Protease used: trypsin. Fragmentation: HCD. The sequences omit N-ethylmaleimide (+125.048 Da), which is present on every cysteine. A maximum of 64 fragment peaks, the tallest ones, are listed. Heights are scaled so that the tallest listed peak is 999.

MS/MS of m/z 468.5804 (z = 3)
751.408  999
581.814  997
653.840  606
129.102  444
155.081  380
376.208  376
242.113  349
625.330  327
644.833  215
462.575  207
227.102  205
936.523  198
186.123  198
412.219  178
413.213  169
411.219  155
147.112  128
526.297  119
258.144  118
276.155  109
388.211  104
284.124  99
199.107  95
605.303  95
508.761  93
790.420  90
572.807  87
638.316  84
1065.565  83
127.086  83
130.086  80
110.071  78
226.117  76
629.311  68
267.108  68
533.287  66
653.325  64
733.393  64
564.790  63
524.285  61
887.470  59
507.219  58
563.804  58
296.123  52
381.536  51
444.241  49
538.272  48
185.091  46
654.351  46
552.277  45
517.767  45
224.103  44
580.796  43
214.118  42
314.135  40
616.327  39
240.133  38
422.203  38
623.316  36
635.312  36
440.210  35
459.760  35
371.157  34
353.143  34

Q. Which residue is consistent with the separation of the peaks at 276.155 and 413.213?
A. The gap is 137.058, which matches histidine (H), residue mass 137.059.

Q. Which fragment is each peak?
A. 147.11 = y1 +K | 276.16 = y2 +E | 413.21 = y3 +H | 526.30 = y4 +I | 654.35 = y5 +Q | 751.41 = y6 +P | 376.21 = y6 2+ | 936.52 = y8 +GK | 1065.57 = y9 +E | 533.29 = y9 2+ | 581.81 = y10 2+ +P | 388.21 = y10 3+ | 625.33 = y11 2+ +S | 653.84 = y12 2+ +G | 155.08 = b2 +PG | 242.11 = b3 +S | 653.33 = b7 | 564.79 = b11 2+ | 629.31 = b12 2+ +E | 129.10 = y1-H2O | 130.09 = y1-NH3 | 258.14 = y2-H2O | 733.39 = y6-H2O | 459.76 = y8-H2O 2+ | 524.29 = y9-H2O 2+ | 572.81 = y10-H2O 2+ | 616.33 = y11-H2O 2+ | 644.83 = y12-H2O 2+ | 224.10 = b3-H2O | 507.22 = b6-H2O | 635.31 = b7-H2O | 127.09 = a2 | 214.12 = a3 | 462.58 = parent-H2O 3+ | 185.09 = SP internal | 186.12 = GK internal | 199.11 = PE-CO internal | 226.12 = PQ internal | 227.10 = PE internal | 267.11 = HE internal | 284.12 = PEG internal | 296.12 = SPE-H2O internal | 314.14 = SPE internal | 371.16 = GSPE internal | 412.22 = PEGK internal | 605.30 = PQIHE internal | 110.07 = imm(H)

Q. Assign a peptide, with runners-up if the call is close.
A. {"PGSPEGKPQIHEK": 0.99}